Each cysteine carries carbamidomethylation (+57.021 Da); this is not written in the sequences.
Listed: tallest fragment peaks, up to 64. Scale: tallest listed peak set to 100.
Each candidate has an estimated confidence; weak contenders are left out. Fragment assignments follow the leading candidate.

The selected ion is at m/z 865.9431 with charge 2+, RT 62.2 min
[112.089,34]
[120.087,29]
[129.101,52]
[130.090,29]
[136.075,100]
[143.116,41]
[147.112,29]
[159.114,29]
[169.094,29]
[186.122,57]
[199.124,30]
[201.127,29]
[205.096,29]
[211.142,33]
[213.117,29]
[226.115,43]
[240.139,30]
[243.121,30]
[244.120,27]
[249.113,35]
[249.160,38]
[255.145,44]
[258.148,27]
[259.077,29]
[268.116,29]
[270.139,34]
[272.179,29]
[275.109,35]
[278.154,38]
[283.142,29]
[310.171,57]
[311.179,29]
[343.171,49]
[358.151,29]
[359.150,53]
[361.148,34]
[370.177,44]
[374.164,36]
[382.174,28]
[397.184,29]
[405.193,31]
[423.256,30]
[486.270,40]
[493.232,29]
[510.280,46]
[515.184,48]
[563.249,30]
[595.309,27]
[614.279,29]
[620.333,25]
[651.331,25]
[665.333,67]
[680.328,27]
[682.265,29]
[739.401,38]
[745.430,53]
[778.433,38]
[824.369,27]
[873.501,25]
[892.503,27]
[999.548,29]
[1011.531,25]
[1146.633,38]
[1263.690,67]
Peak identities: 129.101 = y1-H2O+, 136.075 = immonium Y, 147.112 = y1+, 186.122 = a2+, 310.171 = y2+, 423.256 = y3+, 620.333 = y5-H2O+, 739.401 = y6+, 999.548 = y8+, 1146.633 = y9+
Peptide matches:
* NVNQEFLFTQSLYK - 0.90
Calculated mass: 1729.8675 Da | Precursor mass error: +2.4 ppm | Bond coverage: 6 of 13 | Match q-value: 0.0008 | Source protein: Coiled-coil domain-containing protein 39 (Ccdc39, Q9D5Y1) | Protein positions: 61-74 | Measured neutral mass: 1729.872 Da

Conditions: Biological source: Mus musculus. Conditions of this sample: material: testis; genotype: PRSS37-EGFP knock-in heterozygous; extract: anti-GFP immunoprecipitation. Protease for the digest: trypsin. MS instrument: TripleTOF 5600.